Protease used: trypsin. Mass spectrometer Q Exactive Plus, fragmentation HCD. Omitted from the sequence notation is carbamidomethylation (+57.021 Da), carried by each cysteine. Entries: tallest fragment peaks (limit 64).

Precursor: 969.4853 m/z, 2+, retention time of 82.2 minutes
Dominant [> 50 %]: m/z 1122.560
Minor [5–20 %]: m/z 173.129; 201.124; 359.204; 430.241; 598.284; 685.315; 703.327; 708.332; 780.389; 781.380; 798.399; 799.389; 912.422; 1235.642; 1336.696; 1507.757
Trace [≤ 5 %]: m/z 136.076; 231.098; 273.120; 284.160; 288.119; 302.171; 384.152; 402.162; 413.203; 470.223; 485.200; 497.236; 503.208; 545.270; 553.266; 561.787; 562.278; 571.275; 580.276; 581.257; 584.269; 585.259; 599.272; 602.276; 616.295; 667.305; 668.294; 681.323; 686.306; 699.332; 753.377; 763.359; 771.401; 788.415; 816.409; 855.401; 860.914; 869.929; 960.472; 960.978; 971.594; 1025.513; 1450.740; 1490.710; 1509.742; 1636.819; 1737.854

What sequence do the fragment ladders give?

The precursor at m/z 969.4853, charge 2+, has a neutral mass of 1936.956 Da.

The y series goes from the C-terminus, and its starting value is water plus a proton (19.018):
y 359.204: +340.186 = unidentified residues
y 430.241: +71.037 = A
y 545.270: +115.029 = D
y 708.332: +163.062 = Y
y 855.401: +147.069 = F
y 912.422: +57.021 = G
y 1025.513: +113.091 = L/I
y 1122.560: +97.047 = P
y 1235.642: +113.082 = L/I
y 1336.696: +101.054 = T
y 1450.740: +114.044 = N
y 1507.757: +57.017 = G
y 1737.854: +230.097 = a gap consistent with E + T, or M + V
MH+ minus the last y ion: 200.11 = a gap consistent with L/I + S, or T + V

b series (read from the N-terminus; start 1.007, a proton):
b2 201.124: +200.117 = a gap consistent with L/I + S, or T + V
b3 302.171: +101.047 = T
b 602.276: +300.105 = a gap consistent with H + Y, or N + W
b 703.327: +101.051 = T
b 816.409: +113.082 = L/I

The complement of y 1507.757 lies 129.04 from b 302.171: E

That gives <gap 200.117>TEGNTLPLGFYDA<gap 340.186>; these steps do not settle the rest. L is written for L/I.

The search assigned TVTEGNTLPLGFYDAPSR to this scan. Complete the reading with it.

TV accounts for the 200.117 gap (calc. 200.116).
PSR accounts for the 340.186 gap (calc. 340.186).
Calculated mass 1936.953 Da; observed 1936.956 Da.

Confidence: 99%
Assigned peaks:
immonium Y: 136.076
a2: 173.129
b2: 201.124
internal TE: 231.098
internal GNT: 273.120
b3-H2O: 284.160
internal TEG: 288.119
b3: 302.171
y3: 359.204
internal TEGN: 402.162
b4-H2O: 413.203
y4: 430.241
b5-H2O: 470.223
y5: 545.270
y10-NH3(2+): 553.266
y10(2+): 561.787
b6-H2O: 584.269
b6-NH3: 585.259
b6: 602.276
b7-H2O: 685.315
b7-NH3: 686.306
b7: 703.327
y6: 708.332
a8: 788.415
b8-H2O: 798.399
b8-NH3: 799.389
b8: 816.409
y7: 855.401
y16-NH3(2+): 860.914
y8: 912.422
precursor-H2O(2+): 960.472
precursor-NH3(2+): 960.978
y9: 1025.513
y10: 1122.560
y11: 1235.642
y12: 1336.696
y13: 1450.740
b14-H2O: 1490.710
y14: 1507.757
y16: 1737.854